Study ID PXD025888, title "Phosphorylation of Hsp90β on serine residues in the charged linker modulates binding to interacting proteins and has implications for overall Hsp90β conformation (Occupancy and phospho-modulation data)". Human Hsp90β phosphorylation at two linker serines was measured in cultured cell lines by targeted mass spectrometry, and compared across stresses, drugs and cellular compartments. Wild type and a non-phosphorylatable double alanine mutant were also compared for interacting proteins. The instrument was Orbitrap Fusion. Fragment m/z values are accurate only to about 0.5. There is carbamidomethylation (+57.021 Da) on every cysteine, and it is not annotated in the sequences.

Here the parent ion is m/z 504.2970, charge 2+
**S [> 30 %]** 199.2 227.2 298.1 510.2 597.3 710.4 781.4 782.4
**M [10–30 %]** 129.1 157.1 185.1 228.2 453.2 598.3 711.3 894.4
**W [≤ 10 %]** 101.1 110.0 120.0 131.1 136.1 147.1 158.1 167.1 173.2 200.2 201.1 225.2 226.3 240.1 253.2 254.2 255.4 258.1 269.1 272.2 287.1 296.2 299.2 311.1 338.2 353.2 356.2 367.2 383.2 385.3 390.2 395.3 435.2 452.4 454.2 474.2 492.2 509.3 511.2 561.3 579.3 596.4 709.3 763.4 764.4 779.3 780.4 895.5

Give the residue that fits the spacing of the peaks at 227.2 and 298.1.
A difference of 70.9 is observed; it matches alanine (A), residue mass 71.0.

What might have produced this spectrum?
LLALSGPGGGR[+10.0083]
Confidence in the match: 0.99

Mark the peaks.
167.1,y_1-H2O
185.1,y_1
199.2,a_2
225.2,y_2-NH3
227.2,b_2
298.1,b_3
299.2,y_3
338.2,y_4-H2O
356.2,y_4
383.2,a_4
435.2,y_5-H2O
453.2,y_5
454.2,y_5 13C
492.2,y_6-H2O
510.2,y_6
511.2,y_6 13C
579.3,y_7-H2O
597.3,y_7
598.3,y_7 13C
709.3,b_8
710.4,y_8
711.3,y_8 13C
763.4,y_9-H2O
781.4,y_9
782.4,y_9 13C
894.4,y_10
895.5,y_10 13C

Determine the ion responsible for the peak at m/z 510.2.
Peak m/z 510.2 -> y_6: the last 6 residues (GPGGGR), charge 1+.

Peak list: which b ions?
b2, b3 and b8.

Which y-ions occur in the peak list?
y1, y3, y4, y5, y6, y7, y8, y9 and y10.

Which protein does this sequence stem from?
Pinin (PNN, Q9H307), residues 44 to 54.